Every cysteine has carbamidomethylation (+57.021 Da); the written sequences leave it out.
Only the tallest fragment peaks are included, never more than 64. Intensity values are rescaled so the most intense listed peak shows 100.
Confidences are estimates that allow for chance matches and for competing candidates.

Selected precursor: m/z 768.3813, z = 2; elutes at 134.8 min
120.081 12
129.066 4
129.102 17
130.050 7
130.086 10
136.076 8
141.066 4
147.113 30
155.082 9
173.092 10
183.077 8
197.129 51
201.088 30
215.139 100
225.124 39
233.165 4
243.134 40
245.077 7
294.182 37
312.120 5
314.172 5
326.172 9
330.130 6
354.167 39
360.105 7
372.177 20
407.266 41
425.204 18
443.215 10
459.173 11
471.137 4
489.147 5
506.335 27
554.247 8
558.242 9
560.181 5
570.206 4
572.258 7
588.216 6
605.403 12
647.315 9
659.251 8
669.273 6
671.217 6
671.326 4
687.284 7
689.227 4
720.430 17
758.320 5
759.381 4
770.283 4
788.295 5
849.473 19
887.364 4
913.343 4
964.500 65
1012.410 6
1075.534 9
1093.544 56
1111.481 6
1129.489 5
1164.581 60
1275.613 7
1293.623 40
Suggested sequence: ELEAEDEDVVLFK - very high
PTMs: none
Elemental formula: C68H106N14O26
Precursor mass error: +5.1 ppm
Share of listed intensity explained: 84%
Bonds covered: 11 of 12
Species: Bombyx mori
Residues whose order the peaks leave open: E1-L2
Peaks accounted for: 147.11 y(1) | 294.18 y(2) | 407.27 y(3) | 506.34 y(4) | 605.40 y(5) | 720.43 y(6) | 849.47 y(7) | 964.50 y(8) | 1093.54 y(9) | 1164.58 y(10) | 1293.62 y(11) | 647.32 y(11)++ | 243.13 b(2) | 372.18 b(3) | 443.22 b(4) | 572.26 b(5) | 687.28 b(6) | 1129.49 b(10) | 129.10 y(1)-H2O | 130.09 y(1)-NH3 | 1075.53 y(9)-H2O | 1275.61 y(11)-H2O | 225.12 b(2)-H2O | 354.17 b(3)-H2O | 425.20 b(4)-H2O | 554.25 b(5)-H2O | 669.27 b(6)-H2O | 913.34 b(8)-H2O | 1012.41 b(9)-H2O | 1111.48 b(10)-H2O | 215.14 a(2) | 173.09 int EA-CO | 183.08 int EA-H2O | 201.09 int EA | 245.08 int ED | 312.12 int EAE-H2O | 314.17 int LEA | 330.13 int EAE | 360.11 int DED | 459.17 int DEDV | 489.15 int EDED | 120.08 immonium F

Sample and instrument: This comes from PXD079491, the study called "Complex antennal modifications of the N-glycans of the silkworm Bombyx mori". The sample was taken from Bombyx mori. Recorded for this sample: extract: HILIC glycopeptide enrichment, trypsin in-solution digest. Protease used: trypsin. Spectra were recorded on Q Exactive HF using HCD fragmentation.